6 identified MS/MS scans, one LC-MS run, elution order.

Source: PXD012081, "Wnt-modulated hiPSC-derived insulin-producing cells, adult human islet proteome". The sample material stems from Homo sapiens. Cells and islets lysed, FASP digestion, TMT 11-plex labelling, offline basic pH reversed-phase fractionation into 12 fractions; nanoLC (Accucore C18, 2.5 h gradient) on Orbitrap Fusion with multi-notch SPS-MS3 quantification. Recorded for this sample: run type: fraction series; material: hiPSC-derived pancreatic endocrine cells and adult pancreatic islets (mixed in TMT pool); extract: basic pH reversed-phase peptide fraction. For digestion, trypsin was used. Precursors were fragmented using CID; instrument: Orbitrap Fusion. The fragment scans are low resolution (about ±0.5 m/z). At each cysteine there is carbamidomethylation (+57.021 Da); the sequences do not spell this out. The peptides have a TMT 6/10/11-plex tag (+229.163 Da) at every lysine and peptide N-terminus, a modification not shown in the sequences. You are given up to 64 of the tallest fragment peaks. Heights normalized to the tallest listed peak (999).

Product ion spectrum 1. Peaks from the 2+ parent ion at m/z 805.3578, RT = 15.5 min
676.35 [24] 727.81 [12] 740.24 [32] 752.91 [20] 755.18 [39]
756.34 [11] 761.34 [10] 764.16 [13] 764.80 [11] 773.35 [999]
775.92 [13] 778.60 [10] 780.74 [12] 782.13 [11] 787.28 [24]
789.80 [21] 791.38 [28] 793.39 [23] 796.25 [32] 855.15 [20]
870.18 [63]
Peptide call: YCSDDCGM(ox)K
Probability correct: 0.90
Calculated monoisotopic mass: 1608.6988 Da; Precursor error: +1.4 ppm; Organism: Homo sapiens; Measured neutral mass: 1608.701 Da
Peak assignments: y4 = 740.24, b4 = 755.18, b4 isotope = 756.34, y5 = 855.15, b5 = 870.18

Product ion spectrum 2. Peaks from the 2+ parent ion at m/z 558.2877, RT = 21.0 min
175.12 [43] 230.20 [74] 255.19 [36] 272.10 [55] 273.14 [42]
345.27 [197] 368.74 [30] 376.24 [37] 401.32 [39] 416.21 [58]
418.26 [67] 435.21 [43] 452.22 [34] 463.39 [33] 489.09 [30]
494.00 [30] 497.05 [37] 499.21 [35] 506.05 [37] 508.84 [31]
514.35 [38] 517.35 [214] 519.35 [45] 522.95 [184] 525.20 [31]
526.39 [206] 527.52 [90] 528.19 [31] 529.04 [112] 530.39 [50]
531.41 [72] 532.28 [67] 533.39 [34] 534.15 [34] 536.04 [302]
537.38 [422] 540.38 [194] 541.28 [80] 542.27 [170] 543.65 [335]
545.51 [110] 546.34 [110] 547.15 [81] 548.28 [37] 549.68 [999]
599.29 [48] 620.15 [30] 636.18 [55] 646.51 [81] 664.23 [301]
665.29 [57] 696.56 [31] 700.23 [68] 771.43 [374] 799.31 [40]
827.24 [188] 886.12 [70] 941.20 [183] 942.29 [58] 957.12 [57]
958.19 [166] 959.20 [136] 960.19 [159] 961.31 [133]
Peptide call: DATFYNR
Probability correct: 0.99
Calculated monoisotopic mass: 1114.5610 Da; Precursor error: -0.1 ppm; Organism: Homo sapiens; Measured neutral mass: 1114.561 Da
Peak assignments: y1 = 175.12, y2-NH3 = 272.10, b1 = 345.27, b2 = 416.21, y3-NH3 = 435.21, y3 = 452.22, b3-H2O = 499.21, b3 = 517.35, p-H2O^2+ = 549.68, y4 = 599.29, b4-H2O = 646.51, b4 = 664.23, b4 isotope = 665.29, y5 = 700.23, y6 = 771.43, b5 = 827.24, b6 = 941.20, b6 isotope = 942.29

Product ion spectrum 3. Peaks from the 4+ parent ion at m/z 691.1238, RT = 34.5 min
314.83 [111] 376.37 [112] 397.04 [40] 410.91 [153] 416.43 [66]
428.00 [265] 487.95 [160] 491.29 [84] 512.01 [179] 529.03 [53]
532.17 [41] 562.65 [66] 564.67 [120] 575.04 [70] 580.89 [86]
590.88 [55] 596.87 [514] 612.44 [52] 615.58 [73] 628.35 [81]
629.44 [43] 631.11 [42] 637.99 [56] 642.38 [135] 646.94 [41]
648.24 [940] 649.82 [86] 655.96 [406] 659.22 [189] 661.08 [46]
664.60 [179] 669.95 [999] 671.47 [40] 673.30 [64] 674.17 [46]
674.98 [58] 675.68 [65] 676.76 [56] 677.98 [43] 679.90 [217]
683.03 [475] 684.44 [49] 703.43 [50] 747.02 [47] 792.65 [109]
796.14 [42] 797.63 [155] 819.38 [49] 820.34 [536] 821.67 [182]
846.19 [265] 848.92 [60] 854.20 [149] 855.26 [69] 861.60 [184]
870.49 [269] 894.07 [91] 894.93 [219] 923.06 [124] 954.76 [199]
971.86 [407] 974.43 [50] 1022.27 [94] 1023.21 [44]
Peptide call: SVPVAHPGPPPASSQTPAPEHDK
Probability correct: 0.99
Calculated monoisotopic mass: 2760.4601 Da; Precursor error: +2.2 ppm; Organism: Homo sapiens; Measured neutral mass: 2760.466 Da
Peak assignments: y3^2+ = 314.83, b6^2+ = 410.91, b8^2+ = 487.95, y2 = 491.29, y15^3+ = 596.87, y3 = 628.35, y3 isotope = 629.44, y17^3+ = 648.24, y10^2+ = 669.95, b5 = 683.03, y13^2+ = 797.63, b6 = 820.34, y14^2+ = 846.19, y5 = 854.20, y5 isotope = 855.26, b16^2+ = 870.49, y15^2+ = 894.07, y16^2+ = 923.06, b18^2+ = 954.76, y17^2+ = 971.86, b8 = 974.43, y7 = 1022.27, y7 isotope = 1023.21

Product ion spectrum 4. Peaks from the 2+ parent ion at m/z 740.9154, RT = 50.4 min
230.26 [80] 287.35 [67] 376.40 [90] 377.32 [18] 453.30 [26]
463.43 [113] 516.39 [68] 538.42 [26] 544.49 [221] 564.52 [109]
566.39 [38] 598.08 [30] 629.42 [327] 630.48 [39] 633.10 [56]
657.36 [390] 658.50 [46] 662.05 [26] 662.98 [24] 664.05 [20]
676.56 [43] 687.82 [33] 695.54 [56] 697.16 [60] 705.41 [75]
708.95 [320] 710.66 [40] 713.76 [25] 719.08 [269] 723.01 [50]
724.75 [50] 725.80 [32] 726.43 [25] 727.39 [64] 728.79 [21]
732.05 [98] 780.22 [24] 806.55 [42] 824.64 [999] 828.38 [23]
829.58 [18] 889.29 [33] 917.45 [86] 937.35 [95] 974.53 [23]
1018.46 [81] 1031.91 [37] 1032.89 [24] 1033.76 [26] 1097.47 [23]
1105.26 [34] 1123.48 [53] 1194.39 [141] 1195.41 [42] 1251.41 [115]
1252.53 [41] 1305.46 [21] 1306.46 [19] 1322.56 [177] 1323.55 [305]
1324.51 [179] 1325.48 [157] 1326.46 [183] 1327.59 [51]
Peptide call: GPCLPYTSK
Probability correct: 0.99
Calculated monoisotopic mass: 1479.8161 Da; Precursor error: +0.1 ppm; Organism: Homo sapiens; Measured neutral mass: 1479.816 Da
Peak assignments: b1 = 287.35, y1 = 376.40, y1 isotope = 377.32, y2 = 463.43, a3 = 516.39, b3 = 544.49, y3 = 564.52, y8^2+ = 598.08, a4 = 629.42, b4 = 657.36, b4 isotope = 658.50, a5 = 726.43, y4 = 727.39, p-H2O^2+ = 732.05, y5-H2O = 806.55, y5 = 824.64, b6 = 917.45, y6 = 937.35, b7 = 1018.46

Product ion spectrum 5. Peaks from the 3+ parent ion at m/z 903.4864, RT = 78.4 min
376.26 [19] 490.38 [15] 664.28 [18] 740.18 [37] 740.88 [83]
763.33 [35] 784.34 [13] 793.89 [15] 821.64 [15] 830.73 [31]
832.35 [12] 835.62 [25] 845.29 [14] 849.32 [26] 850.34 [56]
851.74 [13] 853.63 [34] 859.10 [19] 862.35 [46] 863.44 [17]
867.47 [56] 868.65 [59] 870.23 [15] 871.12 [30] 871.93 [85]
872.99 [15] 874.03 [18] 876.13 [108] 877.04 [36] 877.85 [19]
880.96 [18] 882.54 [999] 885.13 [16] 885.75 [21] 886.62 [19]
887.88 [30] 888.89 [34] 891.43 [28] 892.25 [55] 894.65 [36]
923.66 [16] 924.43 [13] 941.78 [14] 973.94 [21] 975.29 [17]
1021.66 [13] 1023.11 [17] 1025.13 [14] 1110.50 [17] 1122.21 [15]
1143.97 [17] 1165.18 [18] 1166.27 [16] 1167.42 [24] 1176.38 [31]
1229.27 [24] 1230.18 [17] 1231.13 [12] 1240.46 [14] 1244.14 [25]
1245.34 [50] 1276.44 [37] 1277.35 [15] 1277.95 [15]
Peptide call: QHQNTM(ox)EDKFIVCLNK
Probability correct: 0.90
Calculated monoisotopic mass: 2707.4394 Da; Precursor error: -0.8 ppm; Organism: Homo sapiens; Measured neutral mass: 2707.437 Da
Peak assignments: y8^2+ = 740.88, y4 = 763.33, y10-H2O^2+ = 853.63, b10^2+ = 867.47, y15^2+ = 1176.38

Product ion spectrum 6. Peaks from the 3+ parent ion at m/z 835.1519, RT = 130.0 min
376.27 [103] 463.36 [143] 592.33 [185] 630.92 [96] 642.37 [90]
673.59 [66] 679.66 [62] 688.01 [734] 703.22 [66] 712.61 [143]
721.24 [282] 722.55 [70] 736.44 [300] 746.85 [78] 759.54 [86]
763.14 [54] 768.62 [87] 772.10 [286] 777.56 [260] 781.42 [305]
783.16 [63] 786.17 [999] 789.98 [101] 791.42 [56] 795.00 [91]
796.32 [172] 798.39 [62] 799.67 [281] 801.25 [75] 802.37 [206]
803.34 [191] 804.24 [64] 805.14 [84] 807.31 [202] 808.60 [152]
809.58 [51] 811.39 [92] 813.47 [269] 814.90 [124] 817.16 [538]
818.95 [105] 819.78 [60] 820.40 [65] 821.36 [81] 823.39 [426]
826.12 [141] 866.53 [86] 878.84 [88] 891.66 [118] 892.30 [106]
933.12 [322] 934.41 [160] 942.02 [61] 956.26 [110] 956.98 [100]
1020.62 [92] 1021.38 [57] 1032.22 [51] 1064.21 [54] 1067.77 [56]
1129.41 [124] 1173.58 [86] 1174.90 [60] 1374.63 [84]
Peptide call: IKELASCNPVVLEESK
Probability correct: 0.98
Calculated monoisotopic mass: 2502.4336 Da; Precursor error: +0.1 ppm; Organism: Homo sapiens; Measured neutral mass: 2502.434 Da
Peak assignments: y1 = 376.27, y2 = 463.36, y3 = 592.33, b7^2+ = 630.92, b8^2+ = 688.01, y4-H2O = 703.22, y4 = 721.24, b9^2+ = 736.44, y12^2+ = 781.42, b10^2+ = 786.17, b3-H2O = 811.39, b12^2+ = 892.30, y6 = 933.12, b13^2+ = 956.26, y8 = 1129.41, b8 = 1374.63